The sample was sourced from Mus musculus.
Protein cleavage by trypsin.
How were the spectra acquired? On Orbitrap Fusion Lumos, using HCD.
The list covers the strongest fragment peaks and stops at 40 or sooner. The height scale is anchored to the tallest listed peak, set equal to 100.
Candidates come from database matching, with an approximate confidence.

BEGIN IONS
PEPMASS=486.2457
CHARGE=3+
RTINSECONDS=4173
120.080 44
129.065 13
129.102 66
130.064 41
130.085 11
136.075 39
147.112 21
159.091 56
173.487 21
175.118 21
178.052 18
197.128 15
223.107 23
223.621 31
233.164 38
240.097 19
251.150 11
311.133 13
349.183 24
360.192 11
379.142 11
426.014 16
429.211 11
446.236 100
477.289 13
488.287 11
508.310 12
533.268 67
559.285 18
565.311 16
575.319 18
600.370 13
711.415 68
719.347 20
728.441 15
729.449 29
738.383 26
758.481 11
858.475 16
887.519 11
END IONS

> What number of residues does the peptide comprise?
12 residues in total.

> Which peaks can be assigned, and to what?
Y immonium (136.08) | W immonium (159.09) | y1 (175.12) | int. PV (197.13) | a2 (223.11) | y4(2+) (223.62) | y3 (349.18) | int. PVY (360.19) | y4-NH3 (429.21) | y4 (446.24) | int. YKPV (488.29) | y5 (533.27) | b5 (575.32) | y6 (719.35) | b6 (738.38)

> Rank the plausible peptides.
SYKPVYWSPSSR
Chance of being right: 0.99
Other contenders: none

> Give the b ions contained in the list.
b5 and b6.

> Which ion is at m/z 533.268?
The ion y5 gives the peak at m/z 533.268; it corresponds to the last 5 residues (SPSSR), charge 1+.

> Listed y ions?
y1, y3, y4, y5 and y6.

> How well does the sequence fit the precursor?
The theoretical value, m/z 486.2455, yields a relative error of +0.4 ppm.